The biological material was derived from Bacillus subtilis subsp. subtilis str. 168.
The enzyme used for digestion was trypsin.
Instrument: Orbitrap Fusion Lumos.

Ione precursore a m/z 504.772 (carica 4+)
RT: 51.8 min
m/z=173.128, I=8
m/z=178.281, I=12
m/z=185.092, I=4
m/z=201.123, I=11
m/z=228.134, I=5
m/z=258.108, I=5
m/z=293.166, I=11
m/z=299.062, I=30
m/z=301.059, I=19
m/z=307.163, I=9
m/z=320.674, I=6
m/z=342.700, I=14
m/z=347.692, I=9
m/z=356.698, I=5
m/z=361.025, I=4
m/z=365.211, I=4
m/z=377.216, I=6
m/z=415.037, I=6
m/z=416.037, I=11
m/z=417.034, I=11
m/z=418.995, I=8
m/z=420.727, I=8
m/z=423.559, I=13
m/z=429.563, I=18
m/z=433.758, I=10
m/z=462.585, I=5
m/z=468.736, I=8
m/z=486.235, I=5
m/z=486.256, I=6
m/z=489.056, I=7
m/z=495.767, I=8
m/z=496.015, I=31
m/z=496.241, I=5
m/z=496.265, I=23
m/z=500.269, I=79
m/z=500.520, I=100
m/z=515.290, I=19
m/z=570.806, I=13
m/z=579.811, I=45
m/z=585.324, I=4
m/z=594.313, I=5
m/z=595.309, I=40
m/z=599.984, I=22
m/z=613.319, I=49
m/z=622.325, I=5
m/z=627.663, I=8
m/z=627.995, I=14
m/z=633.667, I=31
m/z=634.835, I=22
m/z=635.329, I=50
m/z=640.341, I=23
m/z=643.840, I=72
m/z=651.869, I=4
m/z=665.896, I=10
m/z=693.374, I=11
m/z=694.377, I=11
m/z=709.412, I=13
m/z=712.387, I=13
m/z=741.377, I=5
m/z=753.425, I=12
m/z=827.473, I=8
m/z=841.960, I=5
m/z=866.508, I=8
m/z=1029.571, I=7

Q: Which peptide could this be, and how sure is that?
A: VTDLTTVQEYLLHEVQK
Reliability: confident

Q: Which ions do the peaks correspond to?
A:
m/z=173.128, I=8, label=a2
m/z=178.281, I=12, label=?
m/z=185.092, I=4, label=?
m/z=201.123, I=11, label=b2
m/z=228.134, I=5, label=int. VQ
m/z=258.108, I=5, label=int. QE
m/z=293.166, I=11, label=?
m/z=299.062, I=30, label=?
m/z=301.059, I=19, label=?
m/z=307.163, I=9, label=?
m/z=320.674, I=6, label=y5^2
m/z=342.700, I=14, label=?
m/z=347.692, I=9, label=?
m/z=356.698, I=5, label=?
m/z=361.025, I=4, label=?
m/z=365.211, I=4, label=?
m/z=377.216, I=6, label=y6^2
m/z=415.037, I=6, label=?
m/z=416.037, I=11, label=?
m/z=417.034, I=11, label=?
m/z=418.995, I=8, label=?
m/z=420.727, I=8, label=?
m/z=423.559, I=13, label=?
m/z=429.563, I=18, label=y10^3
m/z=433.758, I=10, label=y7^2
m/z=462.585, I=5, label=y11^3
m/z=468.736, I=8, label=?
m/z=486.235, I=5, label=?
m/z=486.256, I=6, label=y4-NH3
m/z=489.056, I=7, label=?
m/z=495.767, I=8, label=?
m/z=496.015, I=31, label=?
m/z=496.241, I=5, label=?
m/z=496.265, I=23, label=y12^3
m/z=500.269, I=79, label=parent-H2O^4
m/z=500.520, I=100, label=parent-NH3^4
m/z=515.290, I=19, label=y8^2
m/z=570.806, I=13, label=y9-H2O^2
m/z=579.811, I=45, label=y9^2
m/z=585.324, I=4, label=?
m/z=594.313, I=5, label=?
m/z=595.309, I=40, label=?
m/z=599.984, I=22, label=?
m/z=613.319, I=49, label=b6-H2O
m/z=622.325, I=5, label=y5-H2O
m/z=627.663, I=8, label=?
m/z=627.995, I=14, label=?
m/z=633.667, I=31, label=?
m/z=634.835, I=22, label=y10-H2O^2
m/z=635.329, I=50, label=y10-NH3^2
m/z=640.341, I=23, label=y5
m/z=643.840, I=72, label=y10^2
m/z=651.869, I=4, label=?
m/z=665.896, I=10, label=?
m/z=693.374, I=11, label=y11^2
m/z=694.377, I=11, label=?
m/z=709.412, I=13, label=?
m/z=712.387, I=13, label=b7-H2O
m/z=741.377, I=5, label=?
m/z=753.425, I=12, label=y6
m/z=827.473, I=8, label=?
m/z=841.960, I=5, label=y14-H2O^2
m/z=866.508, I=8, label=y7
m/z=1029.571, I=7, label=y8

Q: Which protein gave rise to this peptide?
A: DNA-directed RNA polymerase subunit beta' (rpoC, P37871), residues 1037 to 1053.

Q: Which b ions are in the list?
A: b2.

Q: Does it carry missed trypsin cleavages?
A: No missed sites.

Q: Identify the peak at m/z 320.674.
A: Peak at m/z 320.674, assigned y5^2: the last 5 residues (HEVQK), charge 2+.